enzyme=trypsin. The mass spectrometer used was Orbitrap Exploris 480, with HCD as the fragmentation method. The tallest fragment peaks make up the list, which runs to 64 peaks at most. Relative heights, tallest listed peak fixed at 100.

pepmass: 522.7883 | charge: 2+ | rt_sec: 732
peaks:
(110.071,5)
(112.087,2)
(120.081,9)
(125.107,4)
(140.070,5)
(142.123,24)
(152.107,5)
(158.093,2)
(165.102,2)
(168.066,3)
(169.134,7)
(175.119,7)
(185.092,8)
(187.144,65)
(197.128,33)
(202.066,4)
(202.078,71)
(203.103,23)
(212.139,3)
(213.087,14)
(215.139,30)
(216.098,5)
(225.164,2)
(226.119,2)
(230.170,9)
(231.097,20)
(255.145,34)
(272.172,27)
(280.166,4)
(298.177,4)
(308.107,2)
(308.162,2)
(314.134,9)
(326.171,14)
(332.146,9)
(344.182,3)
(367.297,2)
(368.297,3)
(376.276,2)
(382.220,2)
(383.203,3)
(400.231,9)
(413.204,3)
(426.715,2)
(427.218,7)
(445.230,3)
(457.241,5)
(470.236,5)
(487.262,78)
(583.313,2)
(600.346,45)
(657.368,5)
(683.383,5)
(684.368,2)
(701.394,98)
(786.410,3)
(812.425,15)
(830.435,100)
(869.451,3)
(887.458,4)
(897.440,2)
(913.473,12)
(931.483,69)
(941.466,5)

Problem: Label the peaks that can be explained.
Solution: 830.435 [y7]; 701.394 [y6]; 487.262 [y4]; 931.483 [y8]; 187.144 [a2]; 600.346 [y5]; 255.145 [y2-NH3]; 197.128 [b2-H2O]; 215.139 [b2]; 272.172 [y2]; 203.103 [int(TE-CO)]; 231.097 [int(TE)]; 812.425 [y7-H2O]; 213.087 [int(TE-H2O)]; 326.171 [b3-H2O]; 913.473 [y8-H2O]; 314.134 [int(TET-H2O)]; 332.146 [int(TET)]; 400.231 [y3]; 427.218 [b4-H2O]; 175.119 [y1]; 457.241 [y8-H2O 2+]; 470.236 [y4-NH3]; 216.098 [int(SQ)]; 683.383 [y6-H2O]; 445.230 [b4]; 383.203 [y3-NH3]; 344.182 [b3]; 158.093 [y1-NH3]; 684.368 [y6-NH3]; 382.220 [y3-H2O]; 112.087 [Imm-R-NH3]; 226.119 [int(QP)]

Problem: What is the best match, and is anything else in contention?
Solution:
1. ITETISQPR: almost certain, 99%

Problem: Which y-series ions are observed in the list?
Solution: y1, y2, y3, y4, y5, y6, y7 and y8.

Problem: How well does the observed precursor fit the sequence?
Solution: The error is +0.9 ppm, given a calculated m/z of 522.7878.

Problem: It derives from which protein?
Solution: Polyribonucleotide nucleotidyltransferase (pnp, A0A411DQJ8, Chryseobacterium indologenes), residues 545 to 553.